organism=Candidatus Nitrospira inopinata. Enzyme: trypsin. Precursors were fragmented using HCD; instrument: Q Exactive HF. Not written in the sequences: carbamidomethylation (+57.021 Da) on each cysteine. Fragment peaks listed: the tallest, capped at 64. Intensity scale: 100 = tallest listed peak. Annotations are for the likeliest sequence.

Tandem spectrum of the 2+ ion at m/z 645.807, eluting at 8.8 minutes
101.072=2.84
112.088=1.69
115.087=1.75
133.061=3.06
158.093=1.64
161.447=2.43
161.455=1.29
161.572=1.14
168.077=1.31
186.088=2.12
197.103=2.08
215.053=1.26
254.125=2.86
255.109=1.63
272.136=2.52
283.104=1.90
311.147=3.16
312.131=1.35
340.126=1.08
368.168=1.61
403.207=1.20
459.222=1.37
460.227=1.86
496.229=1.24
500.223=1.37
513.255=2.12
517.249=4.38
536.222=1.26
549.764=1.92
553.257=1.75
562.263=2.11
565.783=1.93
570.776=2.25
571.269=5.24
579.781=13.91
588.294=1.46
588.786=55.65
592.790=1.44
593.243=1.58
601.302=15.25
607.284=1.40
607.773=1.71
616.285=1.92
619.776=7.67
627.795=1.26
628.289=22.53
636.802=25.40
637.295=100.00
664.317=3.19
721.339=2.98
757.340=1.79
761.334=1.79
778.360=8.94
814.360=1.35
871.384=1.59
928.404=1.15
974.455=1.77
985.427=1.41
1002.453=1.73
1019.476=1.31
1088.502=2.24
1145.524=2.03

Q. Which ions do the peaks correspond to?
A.
- 101.072: a1
- 112.088: immonium R-NH3
- 133.061: y1
- 158.093: a2
- 168.077: b2-H2O
- 186.088: b2
- 272.136: y2-NH3
- 283.104: b4-NH3
- 340.126: b5-NH3
- 403.207: y4
- 459.222: y10-NH3(2+)
- 460.227: y5
- 496.229: b6-NH3
- 500.223: y6-NH3
- 513.255: b6
- 517.249: y6
- 570.776: b14-H2O(2+)
- 571.269: b14-NH3(2+)
- 579.781: b14(2+)
- 636.802: precursor-H2O(2+)
- 637.295: precursor-NH3(2+)
- 664.317: y7
- 721.339: y8
- 757.340: b9-NH3
- 761.334: y9-NH3
- 778.360: y9
- 814.360: b10-NH3
- 871.384: b11-NH3
- 928.404: b12-NH3
- 974.455: y11-NH3
- 985.427: b13-NH3
- 1002.453: b13
- 1088.502: y13-NH3
- 1145.524: y14-NH3

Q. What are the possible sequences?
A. QGGGGRGGFGGGGRN (very strong)